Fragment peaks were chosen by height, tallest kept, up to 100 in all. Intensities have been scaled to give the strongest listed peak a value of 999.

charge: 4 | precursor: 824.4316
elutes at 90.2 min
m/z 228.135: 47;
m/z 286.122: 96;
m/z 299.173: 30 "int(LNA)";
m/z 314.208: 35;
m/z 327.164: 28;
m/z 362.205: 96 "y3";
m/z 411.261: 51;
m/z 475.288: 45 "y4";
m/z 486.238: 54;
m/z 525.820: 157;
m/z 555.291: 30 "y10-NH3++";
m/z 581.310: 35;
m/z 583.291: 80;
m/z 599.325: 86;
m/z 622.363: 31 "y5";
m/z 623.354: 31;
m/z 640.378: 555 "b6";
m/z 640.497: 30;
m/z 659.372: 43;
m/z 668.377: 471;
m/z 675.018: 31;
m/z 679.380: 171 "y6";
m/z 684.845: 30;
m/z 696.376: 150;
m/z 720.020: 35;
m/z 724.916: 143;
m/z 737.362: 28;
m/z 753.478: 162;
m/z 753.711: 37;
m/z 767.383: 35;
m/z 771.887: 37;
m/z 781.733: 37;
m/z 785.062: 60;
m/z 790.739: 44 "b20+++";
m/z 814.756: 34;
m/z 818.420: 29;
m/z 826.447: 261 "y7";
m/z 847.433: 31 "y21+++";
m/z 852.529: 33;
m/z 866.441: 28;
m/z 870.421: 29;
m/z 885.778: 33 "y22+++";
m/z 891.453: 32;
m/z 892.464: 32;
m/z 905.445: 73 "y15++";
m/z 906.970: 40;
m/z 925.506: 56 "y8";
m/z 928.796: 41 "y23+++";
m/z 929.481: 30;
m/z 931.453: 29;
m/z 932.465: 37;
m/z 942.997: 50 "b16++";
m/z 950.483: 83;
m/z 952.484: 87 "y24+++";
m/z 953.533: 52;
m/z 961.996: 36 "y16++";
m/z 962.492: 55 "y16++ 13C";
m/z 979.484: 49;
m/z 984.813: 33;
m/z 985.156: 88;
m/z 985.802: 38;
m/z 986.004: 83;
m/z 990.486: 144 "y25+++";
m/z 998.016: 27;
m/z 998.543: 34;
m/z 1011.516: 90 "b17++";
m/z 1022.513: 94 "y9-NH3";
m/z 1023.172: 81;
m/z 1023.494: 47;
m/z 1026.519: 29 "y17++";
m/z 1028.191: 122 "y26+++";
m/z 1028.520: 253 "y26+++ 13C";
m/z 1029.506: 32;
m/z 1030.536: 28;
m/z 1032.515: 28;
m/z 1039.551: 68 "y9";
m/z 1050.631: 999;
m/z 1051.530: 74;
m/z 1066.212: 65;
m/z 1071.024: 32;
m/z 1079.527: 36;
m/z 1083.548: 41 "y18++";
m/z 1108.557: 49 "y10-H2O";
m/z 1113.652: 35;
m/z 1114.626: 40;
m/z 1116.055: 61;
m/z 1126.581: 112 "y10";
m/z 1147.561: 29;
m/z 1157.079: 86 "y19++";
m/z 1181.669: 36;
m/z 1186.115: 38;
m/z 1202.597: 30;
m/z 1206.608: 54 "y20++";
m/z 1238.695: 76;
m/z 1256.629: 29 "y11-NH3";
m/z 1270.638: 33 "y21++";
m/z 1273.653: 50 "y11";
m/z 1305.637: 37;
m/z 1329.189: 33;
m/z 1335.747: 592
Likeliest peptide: VLLNAEDKVFNEIRNEHFSNVFGFLSQK
Confidence in the match: high
Lower-ranked matches: none
Modifications: none
Molecular formula: C150H228N40O44
Mass error: +4.2 ppm
Backbone bonds with an ion: 22 of 27
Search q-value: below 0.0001
Protein: Vacuolar protein sorting-associated protein 33B (VPS33B, Q9H267)
Residues: 277-304
Measured neutral mass: 3293.697 Da
Order not shown by the fragments: V1-L2, R14-E16, S26-K28

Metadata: Biological source: Homo sapiens. The sample: material: anti-Flag immunoprecipitate from whole-cell lysate; extract: Flag affinity pull-down, SDS-PAGE gel bands. The digest was prepared with trypsin. Tandem mass spectra were obtained on Q Exactive HF by means of HCD fragmentation.